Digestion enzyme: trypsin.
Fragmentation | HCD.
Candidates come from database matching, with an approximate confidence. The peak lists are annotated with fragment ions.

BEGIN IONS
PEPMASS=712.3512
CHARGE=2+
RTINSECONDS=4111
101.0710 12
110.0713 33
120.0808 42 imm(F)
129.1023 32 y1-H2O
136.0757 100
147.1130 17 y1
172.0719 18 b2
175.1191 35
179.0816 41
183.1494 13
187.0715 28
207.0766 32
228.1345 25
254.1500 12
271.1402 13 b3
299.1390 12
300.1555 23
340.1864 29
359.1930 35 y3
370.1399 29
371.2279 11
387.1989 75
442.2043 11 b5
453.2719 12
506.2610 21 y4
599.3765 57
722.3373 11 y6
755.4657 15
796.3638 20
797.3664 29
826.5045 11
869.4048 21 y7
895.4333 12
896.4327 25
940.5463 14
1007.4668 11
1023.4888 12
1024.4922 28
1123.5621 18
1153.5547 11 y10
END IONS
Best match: (carb)-AGVNGLFTDFPDK
Conf.: probable, 85%
Other contenders: something unlisted (unlikely, 15%)
Mods: carbamylation on the N-terminus; Elemental formula: C64H94N16O21; Monoisotopic mass: 1422.6779 Da; Backbone bonds with an ion: 8 of 12; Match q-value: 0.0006; Stretches of unproven order: A1-G2, N4-G5, T8-D9, P11-D12